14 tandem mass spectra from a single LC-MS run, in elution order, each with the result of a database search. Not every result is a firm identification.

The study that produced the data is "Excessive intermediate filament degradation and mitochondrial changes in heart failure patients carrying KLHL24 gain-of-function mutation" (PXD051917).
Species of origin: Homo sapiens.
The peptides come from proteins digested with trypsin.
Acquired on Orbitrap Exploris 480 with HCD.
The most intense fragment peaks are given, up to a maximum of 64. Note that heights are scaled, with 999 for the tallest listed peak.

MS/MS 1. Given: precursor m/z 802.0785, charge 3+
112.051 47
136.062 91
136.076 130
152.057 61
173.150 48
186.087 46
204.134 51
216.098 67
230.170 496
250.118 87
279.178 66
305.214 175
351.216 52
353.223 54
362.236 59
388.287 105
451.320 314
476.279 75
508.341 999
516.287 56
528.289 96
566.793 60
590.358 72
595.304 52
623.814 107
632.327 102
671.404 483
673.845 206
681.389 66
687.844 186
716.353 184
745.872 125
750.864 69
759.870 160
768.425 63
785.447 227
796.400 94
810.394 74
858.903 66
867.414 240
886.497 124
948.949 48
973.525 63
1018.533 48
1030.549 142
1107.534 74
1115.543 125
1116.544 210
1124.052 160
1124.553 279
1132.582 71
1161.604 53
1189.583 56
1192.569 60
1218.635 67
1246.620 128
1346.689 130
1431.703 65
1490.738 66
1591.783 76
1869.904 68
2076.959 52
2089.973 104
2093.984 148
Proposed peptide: [+304.2071]-GNR[+14.0157]GSGGGGGGGGQGSTNYGK[+304.2071]
Chance of being right: 0.80
Peak identities: 136.076 = imm Y | 186.087 = int(GQ) | 216.098 = int(TN) | 305.214 = whole tag | 362.236 = b1 | 451.320 = y1 | 476.279 = b2 | 508.341 = y2 | 566.793 = b11^2+ | 595.304 = b12^2+ | 623.814 = b13^2+ | 671.404 = y3 | 687.844 = b14^2+ | 716.353 = b15^2+ | 759.870 = b16^2+ | 768.425 = y4-17 | 785.447 = y4 | 796.400 = precursor-17^3+ | 810.394 = b17^2+ | 858.903 = b18-17^2+ | 867.414 = b18^2+ | 886.497 = y5 | 948.949 = b19^2+ | 973.525 = y6 | 1018.533 = b9 | 1030.549 = y7 | 1115.543 = b11-17 | 1132.582 = b11 | 1246.620 = b13 | 1431.703 = b15

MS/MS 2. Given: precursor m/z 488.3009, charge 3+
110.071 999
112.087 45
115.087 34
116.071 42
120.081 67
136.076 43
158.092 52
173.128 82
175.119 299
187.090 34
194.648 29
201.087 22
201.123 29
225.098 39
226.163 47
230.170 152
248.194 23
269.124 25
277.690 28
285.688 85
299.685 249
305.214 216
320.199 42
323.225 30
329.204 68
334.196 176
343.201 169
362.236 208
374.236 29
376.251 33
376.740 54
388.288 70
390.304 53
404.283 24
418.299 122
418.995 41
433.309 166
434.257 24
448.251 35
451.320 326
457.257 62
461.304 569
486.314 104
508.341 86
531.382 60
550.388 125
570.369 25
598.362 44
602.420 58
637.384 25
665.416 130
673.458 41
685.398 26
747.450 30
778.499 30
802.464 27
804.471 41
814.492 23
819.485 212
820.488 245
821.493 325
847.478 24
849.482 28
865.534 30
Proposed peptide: [+304.2071]-GVHSIDVK[+304.2071]
Chance of being right: 0.99
Theoretical neutral mass: 1461.8801 Da
Protein: Filamin-C (FLNC, Q14315)
Cleavage: one end was not made by the enzyme
Peak identities: 110.071 = imm H | 173.128 = int(SI-28) | 201.123 = int(SI) | 225.098 = int(HS) | 226.163 = y1^2+ | 299.685 = b3^2+ | 305.214 = whole tag | 334.196 = b4-18^2+ | 343.201 = b4^2+ | 362.236 = b1 | 433.309 = a2 | 448.251 = b6-18^2+ | 451.320 = y1 | 457.257 = b6^2+ | 461.304 = b2 | 550.388 = y2 | 570.369 = a3 | 598.362 = b3 | 665.416 = y3 | 685.398 = b4 | 778.499 = y4 | 865.534 = y5

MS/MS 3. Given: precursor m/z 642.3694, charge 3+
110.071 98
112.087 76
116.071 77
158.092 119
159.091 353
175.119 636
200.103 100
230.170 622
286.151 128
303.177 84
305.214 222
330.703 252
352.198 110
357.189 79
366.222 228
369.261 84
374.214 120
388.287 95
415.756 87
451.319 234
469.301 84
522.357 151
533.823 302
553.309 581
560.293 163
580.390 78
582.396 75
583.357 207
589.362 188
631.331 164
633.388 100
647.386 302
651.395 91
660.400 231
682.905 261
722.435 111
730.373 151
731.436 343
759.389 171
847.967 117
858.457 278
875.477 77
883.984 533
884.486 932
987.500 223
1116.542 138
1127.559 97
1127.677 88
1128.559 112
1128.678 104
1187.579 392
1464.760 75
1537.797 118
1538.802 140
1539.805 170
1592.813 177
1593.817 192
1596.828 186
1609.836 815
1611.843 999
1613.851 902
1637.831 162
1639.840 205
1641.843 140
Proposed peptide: [+304.2071]-K[+304.2071]AEEVQAWAQR as its M+1 isotope
Chance of being right: 0.99
Theoretical neutral mass: 1923.0823 Da
Protein: Small ribosomal subunit protein mS26 (MRPS26, Q9BYN8)
Peak identities: 112.087 = imm R-17 | 158.092 = y1-17 | 159.091 = imm W | 175.119 = y1 | 286.151 = y2-17 | 303.177 = y2 | 305.214 = whole tag | 357.189 = y3-17 | 369.261 = b1^2+ | 374.214 = y3 | 469.301 = b3^2+ | 533.823 = b4^2+ | 560.293 = y4 | 583.357 = b5^2+ | 631.331 = y5 | 647.386 = b6^2+ | 682.905 = b7^2+ | 759.389 = y6 | 858.457 = y7 | 987.500 = y8 | 1116.542 = y9 | 1187.579 = y10

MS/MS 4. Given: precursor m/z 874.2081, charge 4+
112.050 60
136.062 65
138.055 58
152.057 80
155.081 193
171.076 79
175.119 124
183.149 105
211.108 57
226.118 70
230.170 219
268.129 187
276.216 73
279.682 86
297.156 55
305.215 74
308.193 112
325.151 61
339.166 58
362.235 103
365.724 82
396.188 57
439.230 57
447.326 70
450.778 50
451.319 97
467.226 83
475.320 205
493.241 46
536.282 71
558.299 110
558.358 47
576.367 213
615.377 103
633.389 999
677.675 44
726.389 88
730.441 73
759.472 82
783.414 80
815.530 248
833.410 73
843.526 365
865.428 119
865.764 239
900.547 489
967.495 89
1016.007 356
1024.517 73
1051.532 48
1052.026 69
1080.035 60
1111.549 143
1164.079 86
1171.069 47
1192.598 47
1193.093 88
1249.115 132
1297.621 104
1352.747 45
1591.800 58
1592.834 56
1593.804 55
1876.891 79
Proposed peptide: unassigned

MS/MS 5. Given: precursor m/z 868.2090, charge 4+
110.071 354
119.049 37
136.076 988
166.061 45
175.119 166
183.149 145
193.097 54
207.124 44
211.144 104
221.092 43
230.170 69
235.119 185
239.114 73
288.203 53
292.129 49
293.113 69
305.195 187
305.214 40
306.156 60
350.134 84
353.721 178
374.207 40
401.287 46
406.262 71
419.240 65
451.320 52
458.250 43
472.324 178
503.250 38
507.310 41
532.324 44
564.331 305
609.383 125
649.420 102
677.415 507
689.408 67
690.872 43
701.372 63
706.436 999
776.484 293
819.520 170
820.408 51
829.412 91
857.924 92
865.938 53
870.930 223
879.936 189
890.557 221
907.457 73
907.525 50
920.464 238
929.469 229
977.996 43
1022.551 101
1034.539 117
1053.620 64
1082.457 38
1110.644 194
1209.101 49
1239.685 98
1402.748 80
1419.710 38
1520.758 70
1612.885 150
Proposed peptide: [+304.2071]-TTGIVMDS[-18.0106]GDGVTHTVPIYEGYALPHAILR
Chance of being right: 0.50
Also possible: [+304.2071]-TTGIVMDSGD[-18.0106]GVTHTVPIYEGYALPHAILR 0.20; [+304.2071]-TTGIVMDSGDGVT[-18.0106]HTVPIYEGYALPHAILR 0.15
Positional isomers that this scan does not fully resolve.
Peak identities, taking the likeliest candidate: 110.071 = imm H | 136.076 = imm Y | 175.119 = y1 | 183.149 = int(PI-28) | 193.097 = int(GY-28) | 207.124 = int(PH-28) | 211.144 = int(PI) | 221.092 = int(GY) | 235.119 = int(PH) | 239.114 = int(TH) | 288.203 = y2 | 292.129 = int(GYA) | 293.113 = int(YE) | 305.195 = y5^2+ | 305.214 = whole tag | 306.156 = int(PHA) | 350.134 = int(YEG) | 353.721 = y6^2+ | 374.207 = int(PIY) | 401.287 = y3 | 406.262 = b1 | 419.240 = int(ALPH) | 472.324 = y4 | 503.250 = int(PIYE) | 507.310 = b2 | 532.324 = int(PHAIL) | 564.331 = b3 | 609.383 = y5 | 649.420 = a4 | 677.415 = b4 | 689.408 = y6-17 | 706.436 = y6 | 776.484 = b5 | 819.520 = y7 | 820.408 = b14-18^2+ | 829.412 = b14^2+ | 870.930 = b15-18^2+ | 879.936 = b15^2+ | 890.557 = y8 | 907.525 = b6 | 920.464 = b16-18^2+ | 929.469 = b16^2+ | 977.996 = b17^2+ | 1022.551 = b7 | 1034.539 = b18^2+ | 1053.620 = y9 | 1110.644 = y10 | 1209.101 = b21^2+ | 1239.685 = y11 | 1402.748 = y12 | 1419.710 = b12 | 1520.758 = b13 | 1612.885 = y14

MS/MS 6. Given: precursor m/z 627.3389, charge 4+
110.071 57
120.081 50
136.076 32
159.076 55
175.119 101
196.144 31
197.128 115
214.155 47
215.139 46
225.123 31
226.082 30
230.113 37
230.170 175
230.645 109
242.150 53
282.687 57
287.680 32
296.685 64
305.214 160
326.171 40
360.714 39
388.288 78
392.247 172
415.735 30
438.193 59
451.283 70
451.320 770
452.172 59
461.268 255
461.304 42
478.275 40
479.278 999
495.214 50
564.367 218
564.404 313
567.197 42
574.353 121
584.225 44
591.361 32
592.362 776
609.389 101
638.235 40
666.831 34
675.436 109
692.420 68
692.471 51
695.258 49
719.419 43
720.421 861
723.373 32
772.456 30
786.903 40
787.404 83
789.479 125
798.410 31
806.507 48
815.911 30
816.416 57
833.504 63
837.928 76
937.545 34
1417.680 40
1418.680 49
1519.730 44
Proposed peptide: [+304.2071]-SSIQITGALEDQMNQLK[+304.2071] and a sodium ion in place of a proton (+21.982 Da), position not fixed by the fragments
Chance of being right: 0.90
Protein: Alpha-actinin-2 (ACTN2, P35609)
Peak identities: 159.076 = int(TG) | 197.128 = int(IT-18) | 214.155 = int(IQ-28) | 215.139 = int(IT) | 230.113 = int(TGA) | 242.150 = int(IQ) | 305.214 = whole tag | 392.247 = b1 | 451.283 = a2 | 451.320 = y1 | 461.268 = b2-18 | 479.278 = b2 | 564.367 = a3 | 564.404 = y2 | 574.353 = b3-18 | 592.362 = b3 | 675.436 = y3-17 | 720.421 = b4 | 786.903 = y11^2+ | 789.479 = y4-17 | 806.507 = y4 | 833.504 = b5 | 937.545 = y5

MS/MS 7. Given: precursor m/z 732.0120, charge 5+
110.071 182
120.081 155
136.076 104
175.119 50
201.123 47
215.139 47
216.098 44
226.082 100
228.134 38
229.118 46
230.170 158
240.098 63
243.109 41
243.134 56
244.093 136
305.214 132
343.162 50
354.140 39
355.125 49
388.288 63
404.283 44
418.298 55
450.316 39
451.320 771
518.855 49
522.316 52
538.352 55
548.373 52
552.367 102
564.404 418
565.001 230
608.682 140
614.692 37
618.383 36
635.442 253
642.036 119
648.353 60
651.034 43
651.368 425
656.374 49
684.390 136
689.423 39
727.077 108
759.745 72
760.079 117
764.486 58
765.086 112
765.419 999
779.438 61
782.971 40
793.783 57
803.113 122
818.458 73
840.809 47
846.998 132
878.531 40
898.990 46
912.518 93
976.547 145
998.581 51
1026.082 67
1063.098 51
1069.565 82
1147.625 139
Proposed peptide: [+304.2071]-RVNK[+304.2071]EESLQMQVQDILEQNEALK[+304.2071] as its M+1 isotope
Chance of being right: 0.98
Theoretical neutral mass: 3654.0232 Da
Protein: Kinectin (KTN1, Q86UP2)
Peak identities: 201.123 = int(SL) | 215.139 = int(LE-28) | 216.098 = int(QD-28) | 228.134 = int(QV) | 229.118 = int(DI) | 243.109 = int(QN) | 243.134 = int(LE) | 244.093 = int(QD) | 305.214 = whole tag | 343.162 = int(VQD) | 451.320 = y1 | 522.316 = b8^3+ | 564.404 = y2 | 565.001 = b9^3+ | 608.682 = b10^3+ | 618.383 = b5^2+ | 635.442 = y3 | 651.368 = b11^3+ | 684.390 = b12^3+ | 727.077 = b13^3+ | 764.486 = y4 | 765.419 = b14^3+ | 782.971 = b8^2+ | 803.113 = b15^3+ | 840.809 = b16^3+ | 846.998 = b9^2+ | 878.531 = y5 | 912.518 = b10^2+ | 976.547 = b11^2+ | 1026.082 = b12^2+ | 1147.625 = b14^2+

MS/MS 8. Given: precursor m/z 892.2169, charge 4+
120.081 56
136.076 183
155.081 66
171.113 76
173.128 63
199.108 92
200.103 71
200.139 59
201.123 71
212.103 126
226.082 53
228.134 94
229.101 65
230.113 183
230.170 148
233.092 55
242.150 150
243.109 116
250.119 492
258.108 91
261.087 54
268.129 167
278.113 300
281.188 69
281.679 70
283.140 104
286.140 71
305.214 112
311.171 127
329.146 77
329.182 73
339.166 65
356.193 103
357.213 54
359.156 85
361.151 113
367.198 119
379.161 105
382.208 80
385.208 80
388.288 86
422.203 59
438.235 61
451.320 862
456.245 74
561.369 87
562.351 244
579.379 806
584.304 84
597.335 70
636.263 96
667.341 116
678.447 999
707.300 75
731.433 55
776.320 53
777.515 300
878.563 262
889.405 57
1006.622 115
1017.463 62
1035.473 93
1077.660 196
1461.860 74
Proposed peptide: NYTQEASLGALQNLTAGSGPMPTSVAQTVVQK[+304.2071]
Chance of being right: 0.90
Theoretical neutral mass: 3564.8419 Da
Protein: Plakophilin-2 (PKP2, Q99959)
Peak identities: 136.076 = imm Y | 155.081 = int(GP) | 171.113 = int(LG) | 173.128 = int(SL-28) | 199.108 = int(PT) | 200.103 = int(AQ) | 200.139 = int(NL-28) | 201.123 = int(SL) | 212.103 = int(TQ-18) | 228.134 = int(NL) | 229.101 = int(PM) | 230.113 = int(TQ) | 242.150 = int(LQ) | 243.109 = int(QN) | 250.119 = a2 | 258.108 = int(QE) | 261.087 = b2-17 | 268.129 = int(PTS-18) | 278.113 = b2 | 281.679 = y2-17^2+ | 286.140 = int(PTS) | 305.214 = whole tag | 311.171 = int(NLT-18) | 329.146 = int(QEA) | 329.182 = int(NLT) | 356.193 = int(LQN) | 359.156 = int(TQE) | 361.151 = b3-18 | 379.161 = b3 | 385.208 = int(PTSV) | 451.320 = y1 | 456.245 = int(PTSVA) | 561.369 = y2-18 | 562.351 = y2-17 | 579.379 = y2 | 584.304 = int(PTSVAQ) | 636.263 = b5 | 678.447 = y3 | 707.300 = b6 | 731.433 = y11^2+ | 776.320 = b7-18 | 777.515 = y4 | 878.563 = y5 | 889.405 = b8-18 | 1006.622 = y6 | 1017.463 = b10-18 | 1035.473 = b10 | 1077.660 = y7 | 1461.860 = y11

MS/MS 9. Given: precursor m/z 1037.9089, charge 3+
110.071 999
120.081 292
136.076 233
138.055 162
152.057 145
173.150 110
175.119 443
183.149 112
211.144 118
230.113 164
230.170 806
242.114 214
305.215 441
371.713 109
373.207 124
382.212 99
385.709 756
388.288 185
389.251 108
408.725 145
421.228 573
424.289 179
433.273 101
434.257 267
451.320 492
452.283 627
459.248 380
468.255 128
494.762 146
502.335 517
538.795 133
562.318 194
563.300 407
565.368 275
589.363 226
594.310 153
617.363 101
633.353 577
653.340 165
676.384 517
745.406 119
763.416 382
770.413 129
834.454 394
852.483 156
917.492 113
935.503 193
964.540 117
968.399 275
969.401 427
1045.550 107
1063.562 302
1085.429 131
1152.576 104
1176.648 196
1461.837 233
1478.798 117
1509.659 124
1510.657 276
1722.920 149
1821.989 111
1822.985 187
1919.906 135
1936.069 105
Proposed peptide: [+304.2071]-EEISATQIIVC[+57.0215]TPEK[+304.2071]WDIITR as its M+1 isotope
Chance of being right: 0.99
Theoretical neutral mass: 3109.6979 Da
Protein: U5 small nuclear ribonucleoprotein 200 kDa helicase (SNRNP200, O75643)
Peak identities: 175.119 = y1 | 305.215 = whole tag | 373.207 = int(ISAT) | 389.251 = y3 | 434.257 = b1 | 502.335 = y4 | 563.300 = b2 | 617.363 = y5 | 676.384 = b3 | 745.406 = b4-18 | 763.416 = b4 | 834.454 = b5 | 917.492 = b6-18 | 935.503 = b6 | 1045.550 = b7-18 | 1063.562 = b7 | 1176.648 = b8 | 1461.837 = y9 | 1722.920 = y11 | 1821.989 = y12 | 1822.985 = y12 isotope

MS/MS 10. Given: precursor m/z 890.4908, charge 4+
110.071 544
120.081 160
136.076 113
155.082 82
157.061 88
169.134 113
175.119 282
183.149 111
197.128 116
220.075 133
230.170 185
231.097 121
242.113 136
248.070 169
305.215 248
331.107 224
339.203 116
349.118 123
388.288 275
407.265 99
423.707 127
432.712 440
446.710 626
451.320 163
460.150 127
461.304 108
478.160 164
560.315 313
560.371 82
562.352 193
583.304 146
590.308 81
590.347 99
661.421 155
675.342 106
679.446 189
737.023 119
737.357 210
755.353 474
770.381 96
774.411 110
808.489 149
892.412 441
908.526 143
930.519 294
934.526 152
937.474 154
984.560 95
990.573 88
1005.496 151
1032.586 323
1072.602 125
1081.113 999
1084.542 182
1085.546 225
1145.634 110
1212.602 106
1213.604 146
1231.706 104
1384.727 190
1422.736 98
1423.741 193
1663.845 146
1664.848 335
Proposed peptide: C[+57.0215]STELFVK[+304.2071]EPPVLITRPLEDQLVMVGQR
Chance of being right: 0.90
Theoretical neutral mass: 3557.9274 Da
Protein: Myosin-binding protein C, cardiac-type (MYBPC3, Q14896)
Peak identities: 120.081 = imm F | 175.119 = y1 | 220.075 = a2 | 248.070 = b2 | 305.215 = whole tag | 331.107 = b3-18 | 349.118 = b3 | 407.265 = int(PPVL) | 460.150 = b4-18 | 478.160 = b4 | 590.308 = y5 | 661.421 = int(VK[+304.2071]E) | 679.446 = int(FVK[+304.2071]) | 808.489 = int(FVK[+304.2071]E) | 930.519 = y8 | 934.526 = y16^2+ | 1032.586 = y18^2+ | 1072.602 = y19-17^2+ | 1081.113 = y19^2+ | 1145.634 = y20^2+ | 1384.727 = y12

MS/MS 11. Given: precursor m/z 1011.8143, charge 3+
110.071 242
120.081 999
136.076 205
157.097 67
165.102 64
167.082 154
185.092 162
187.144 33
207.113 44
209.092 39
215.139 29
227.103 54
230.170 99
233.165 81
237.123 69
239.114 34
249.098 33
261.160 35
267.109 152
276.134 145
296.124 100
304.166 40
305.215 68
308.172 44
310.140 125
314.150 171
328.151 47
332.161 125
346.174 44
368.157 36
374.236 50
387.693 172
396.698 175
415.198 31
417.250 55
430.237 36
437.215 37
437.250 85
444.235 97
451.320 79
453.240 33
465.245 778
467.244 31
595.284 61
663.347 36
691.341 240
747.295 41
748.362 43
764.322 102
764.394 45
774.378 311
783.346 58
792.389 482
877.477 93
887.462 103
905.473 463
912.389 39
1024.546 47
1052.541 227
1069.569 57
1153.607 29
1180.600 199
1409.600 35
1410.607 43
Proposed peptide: [+304.2071]-C[+57.0215]PETLFQPSFIGMESAGIHETTYN
Chance of being right: 0.90
Theoretical neutral mass: 3032.4220 Da
Cleavage: one end was not made by the enzyme
Peak identities: 110.071 = imm H | 120.081 = imm F | 136.076 = imm Y | 157.097 = int(PS-28) | 167.082 = int(PS-18) | 185.092 = int(PS) | 187.144 = int(TL-28) | 209.092 = int(PE-18) | 215.139 = int(TL) | 227.103 = int(PE) | 233.165 = int(LF-28) | 239.114 = int(HE-28) | 249.098 = int(HE-18) | 261.160 = int(LF) | 267.109 = int(HE) | 276.134 = int(FQ) | 296.124 = y2 | 305.215 = whole tag | 308.172 = int(GIH) | 310.140 = int(PET-18) | 314.150 = int(PSF-18) | 328.151 = int(PET) | 332.161 = int(PSF) | 368.157 = int(HET) | 437.215 = int(GIHE) | 437.250 = a1 | 465.245 = b1 | 663.347 = a3 | 691.341 = b3 | 747.295 = y6-17 | 764.322 = y6 | 764.394 = a4 | 774.378 = b4-18 | 792.389 = b4 | 877.477 = a5 | 887.462 = b5-18 | 905.473 = b5 | 1024.546 = a6 | 1052.541 = b6 | 1180.600 = b7 | 1409.600 = y13 | 1410.607 = y13 isotope

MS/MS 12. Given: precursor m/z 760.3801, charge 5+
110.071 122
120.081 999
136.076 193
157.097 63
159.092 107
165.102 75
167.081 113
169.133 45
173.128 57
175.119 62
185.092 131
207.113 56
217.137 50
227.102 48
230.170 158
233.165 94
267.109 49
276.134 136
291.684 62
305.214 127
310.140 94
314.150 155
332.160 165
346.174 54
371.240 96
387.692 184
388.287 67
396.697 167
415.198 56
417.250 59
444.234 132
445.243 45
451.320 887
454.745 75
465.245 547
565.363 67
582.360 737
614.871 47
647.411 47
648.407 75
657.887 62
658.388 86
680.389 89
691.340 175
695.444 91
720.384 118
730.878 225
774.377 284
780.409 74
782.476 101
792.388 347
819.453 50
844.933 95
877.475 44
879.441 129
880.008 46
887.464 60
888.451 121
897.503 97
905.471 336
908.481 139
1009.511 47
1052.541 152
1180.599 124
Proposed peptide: [+304.2071]-C[+57.0215]PETLFQPSFIGMESAGIHETTYN[+0.9840]SIMK[+304.2071]
Chance of being right: 0.90
Theoretical neutral mass: 3796.8648 Da
Peak identities: 110.071 = imm H | 120.081 = imm F | 136.076 = imm Y | 157.097 = int(PS-28) | 167.081 = int(PS-18) | 185.092 = int(PS) | 227.102 = int(PE) | 267.109 = int(HE) | 276.134 = int(FQ) | 291.684 = y2^2+ | 305.214 = whole tag | 314.150 = int(PSF-18) | 332.160 = int(PSF) | 445.243 = int(PSFI) | 451.320 = y1 | 465.245 = b1 | 582.360 = y2 | 691.340 = b3 | 695.444 = y3 | 774.377 = b4-18 | 782.476 = y4 | 792.388 = b4 | 877.475 = a5 | 887.464 = b5-18 | 897.503 = y5 | 905.471 = b5 | 1052.541 = b6 | 1180.599 = b7

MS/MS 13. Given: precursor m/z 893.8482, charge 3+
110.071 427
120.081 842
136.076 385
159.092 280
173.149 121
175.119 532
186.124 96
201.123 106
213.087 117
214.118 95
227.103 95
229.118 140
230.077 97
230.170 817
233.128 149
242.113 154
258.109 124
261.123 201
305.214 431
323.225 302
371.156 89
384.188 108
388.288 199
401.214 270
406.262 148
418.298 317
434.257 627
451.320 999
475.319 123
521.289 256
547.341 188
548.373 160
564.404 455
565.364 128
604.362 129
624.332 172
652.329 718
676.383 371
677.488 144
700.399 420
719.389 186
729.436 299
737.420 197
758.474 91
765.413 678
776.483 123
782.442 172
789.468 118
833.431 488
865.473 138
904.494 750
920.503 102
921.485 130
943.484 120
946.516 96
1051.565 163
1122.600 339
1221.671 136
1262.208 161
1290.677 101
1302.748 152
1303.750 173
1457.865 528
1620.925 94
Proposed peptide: [+304.2071]-EIELDFAVPLK[+304.2071]DVTVPER as its M+1 isotope
Chance of being right: 0.99
Theoretical neutral mass: 2677.5188 Da
Protein: Titin (TTN, Q8WZ42)
Peak identities: 120.081 = imm F | 175.119 = y1 | 305.214 = whole tag | 384.188 = y3-17 | 401.214 = y3 | 406.262 = a1 | 434.257 = b1 | 547.341 = b2 | 676.383 = b3 | 700.399 = y6 | 729.436 = y10^2+ | 758.474 = int(PLK[+304.2071]D) | 789.468 = b4 | 904.494 = b5 | 1051.565 = b6 | 1122.600 = b7 | 1221.671 = b8 | 1457.865 = y10

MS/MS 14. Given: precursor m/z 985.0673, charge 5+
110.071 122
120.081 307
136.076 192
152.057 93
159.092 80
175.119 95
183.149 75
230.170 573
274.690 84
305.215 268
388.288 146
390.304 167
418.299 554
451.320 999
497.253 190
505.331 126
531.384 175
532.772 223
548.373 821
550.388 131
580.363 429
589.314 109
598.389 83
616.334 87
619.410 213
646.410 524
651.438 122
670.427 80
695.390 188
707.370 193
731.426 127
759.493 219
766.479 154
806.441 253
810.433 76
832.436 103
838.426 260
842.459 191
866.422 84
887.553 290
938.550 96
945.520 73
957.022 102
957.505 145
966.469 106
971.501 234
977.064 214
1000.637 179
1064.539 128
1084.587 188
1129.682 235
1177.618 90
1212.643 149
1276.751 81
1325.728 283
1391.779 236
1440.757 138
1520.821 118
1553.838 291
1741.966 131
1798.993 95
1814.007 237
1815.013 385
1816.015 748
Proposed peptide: [+304.2071]-EC[+57.0215]LVC[+57.0215]TGC[+57.0215]QTPLAGQQFTSRDEDPYC[+57.0215]VAC[+57.0215]FGELFAPK[+304.2071] as its M+1 isotope
Chance of being right: 0.60
Peak identities: 120.081 = imm F | 136.076 = imm Y | 274.690 = y2^2+ | 305.215 = whole tag | 451.320 = y1 | 548.373 = y2 | 619.410 = y3 | 707.370 = b3 | 766.479 = y4 | 806.441 = b4 | 966.469 = b5